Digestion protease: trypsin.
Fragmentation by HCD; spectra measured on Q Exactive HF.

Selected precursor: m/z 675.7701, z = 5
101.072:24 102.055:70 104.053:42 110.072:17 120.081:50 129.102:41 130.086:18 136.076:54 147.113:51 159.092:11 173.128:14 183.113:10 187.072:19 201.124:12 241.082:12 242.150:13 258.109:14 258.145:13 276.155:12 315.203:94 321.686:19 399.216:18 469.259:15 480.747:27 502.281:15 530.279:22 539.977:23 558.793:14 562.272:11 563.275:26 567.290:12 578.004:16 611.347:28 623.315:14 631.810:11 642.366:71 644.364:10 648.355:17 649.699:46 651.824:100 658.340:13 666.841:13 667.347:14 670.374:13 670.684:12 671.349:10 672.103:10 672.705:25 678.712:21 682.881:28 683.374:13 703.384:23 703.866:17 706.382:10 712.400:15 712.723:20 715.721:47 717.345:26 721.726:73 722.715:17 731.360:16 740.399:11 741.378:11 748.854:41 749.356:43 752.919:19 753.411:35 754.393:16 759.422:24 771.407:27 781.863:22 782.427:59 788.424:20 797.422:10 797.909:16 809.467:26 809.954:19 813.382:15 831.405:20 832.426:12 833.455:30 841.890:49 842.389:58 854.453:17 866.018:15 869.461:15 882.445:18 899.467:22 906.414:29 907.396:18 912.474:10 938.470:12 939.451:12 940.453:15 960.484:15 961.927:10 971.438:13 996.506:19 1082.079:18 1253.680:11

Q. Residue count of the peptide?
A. Number of residues: 31.

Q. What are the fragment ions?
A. 101.072 [Q immonium], 102.055 [E immonium], 104.053 [M immonium], 110.072 [H immonium], 129.102 [y1-H2O], 130.086 [y1-NH3], 147.113 [y1], 201.124 [y2-NH3], 315.203 [y3], 321.686 [y6++], 469.259 [b13+++], 502.281 [b14+++], 539.977 [b15+++], 611.347 [b17+++], 642.366 [y6], 649.699 [b18+++], 671.349 [y12++], 678.712 [b19+++], 703.384 [b13++], 721.726 [b20+++], 752.919 [b14++], 753.411 [y7-H2O], 754.393 [y7-NH3], 759.422 [b21+++], 771.407 [y7], 788.424 [b22+++], 809.467 [b15++], 866.018 [b16++], 882.445 [y8-NH3], 899.467 [y8], 1082.079 [b20++]

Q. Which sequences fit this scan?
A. {"GRLIQLSRDATGHVLLTDSELSLQEPMVPAK": "99%"}

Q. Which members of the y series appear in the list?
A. y1, y3, y6, y7, y8 and y12.

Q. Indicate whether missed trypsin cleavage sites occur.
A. 2 skipped, after R2 and R8.

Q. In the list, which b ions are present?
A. b13, b14, b15, b16, b17, b18, b19, b20, b21 and b22.

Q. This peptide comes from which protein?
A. Liprin-alpha 4 (Ppfia4, B8QI36), residues 768 to 798.